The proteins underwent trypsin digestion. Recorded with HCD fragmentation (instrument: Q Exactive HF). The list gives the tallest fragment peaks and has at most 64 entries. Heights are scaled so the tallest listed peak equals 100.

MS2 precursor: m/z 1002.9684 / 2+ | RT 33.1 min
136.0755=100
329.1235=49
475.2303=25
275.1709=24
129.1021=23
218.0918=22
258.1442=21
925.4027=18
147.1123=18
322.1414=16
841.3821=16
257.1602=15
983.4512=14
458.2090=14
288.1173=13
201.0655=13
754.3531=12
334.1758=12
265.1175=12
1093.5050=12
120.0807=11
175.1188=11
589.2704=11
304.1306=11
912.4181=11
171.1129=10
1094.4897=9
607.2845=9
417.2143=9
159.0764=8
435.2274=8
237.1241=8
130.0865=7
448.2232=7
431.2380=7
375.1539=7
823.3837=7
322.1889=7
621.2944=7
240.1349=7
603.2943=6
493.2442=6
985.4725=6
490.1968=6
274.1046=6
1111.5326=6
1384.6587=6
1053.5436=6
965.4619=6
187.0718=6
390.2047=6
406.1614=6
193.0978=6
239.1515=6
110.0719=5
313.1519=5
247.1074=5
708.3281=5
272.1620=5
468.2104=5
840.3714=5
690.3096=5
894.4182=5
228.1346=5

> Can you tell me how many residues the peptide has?
18 residues.

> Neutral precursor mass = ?
That works out to 2003.922 Da: (m/z − 1.00728) × 2.

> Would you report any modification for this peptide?
Yes; dioxidation on W16.

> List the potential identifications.
LGYTGESSVQAASFNW[Dioxidation]QK
Posterior probability: 0.90

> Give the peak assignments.
147.1123 y1 | 275.1709 y2 | 493.2442 y3 | 607.2845 y4 | 754.3531 y5 | 841.3821 y6 | 912.4181 y7 | 983.4512 y8 | 1111.5326 y9 | 1384.6587 y12 | 171.1129 b2 | 334.1758 b3 | 435.2274 b4 | 621.2944 b6 | 708.3281 b7 | 894.4182 b9 | 1093.5050 b11 | 129.1021 y1-H2O | 130.0865 y1-NH3 | 257.1602 y2-H2O | 258.1442 y2-NH3 | 475.2303 y3-H2O | 589.2704 y4-H2O | 823.3837 y6-H2O | 965.4619 y8-H2O | 1094.4897 y9-NH3 | 417.2143 b4-H2O | 690.3096 b7-H2O | 159.0764 internal TG | 187.0718 internal GE | 228.1346 internal VQ | 237.1241 internal YT-CO | 247.1074 internal YT-H2O | 265.1175 internal YT | 274.1046 internal GES | 288.1173 internal TGE | 304.1306 internal GYT-H2O | 322.1414 internal GYT | 375.1539 internal TGES | 120.0807 F immonium | 136.0755 Y immonium